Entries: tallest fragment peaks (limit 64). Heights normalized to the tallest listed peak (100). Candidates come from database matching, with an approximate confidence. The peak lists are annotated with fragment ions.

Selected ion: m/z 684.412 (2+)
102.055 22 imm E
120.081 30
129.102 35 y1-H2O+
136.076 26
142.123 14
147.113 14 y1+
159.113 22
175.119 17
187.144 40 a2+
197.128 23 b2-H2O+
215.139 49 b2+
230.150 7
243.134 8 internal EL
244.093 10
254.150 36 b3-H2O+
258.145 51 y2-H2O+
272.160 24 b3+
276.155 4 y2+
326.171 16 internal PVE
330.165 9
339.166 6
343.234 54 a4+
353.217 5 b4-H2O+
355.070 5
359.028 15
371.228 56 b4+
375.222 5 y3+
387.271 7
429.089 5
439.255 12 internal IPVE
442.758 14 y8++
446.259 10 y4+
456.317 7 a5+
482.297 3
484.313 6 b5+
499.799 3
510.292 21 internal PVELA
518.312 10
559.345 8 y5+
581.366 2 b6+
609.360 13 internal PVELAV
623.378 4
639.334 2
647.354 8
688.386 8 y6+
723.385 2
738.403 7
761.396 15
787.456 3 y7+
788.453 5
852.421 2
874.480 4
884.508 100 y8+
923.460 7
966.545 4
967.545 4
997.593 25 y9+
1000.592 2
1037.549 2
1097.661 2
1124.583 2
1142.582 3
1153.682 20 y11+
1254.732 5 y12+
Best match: ITGVIPVELAVEK (99%)
Modified residues: none; Calculated mass: 1366.8072 Da; Cleavages seen: 12 of 12

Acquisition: Proteins were subjected to digestion with trypsin. Note that the instrument was Q Exactive HF.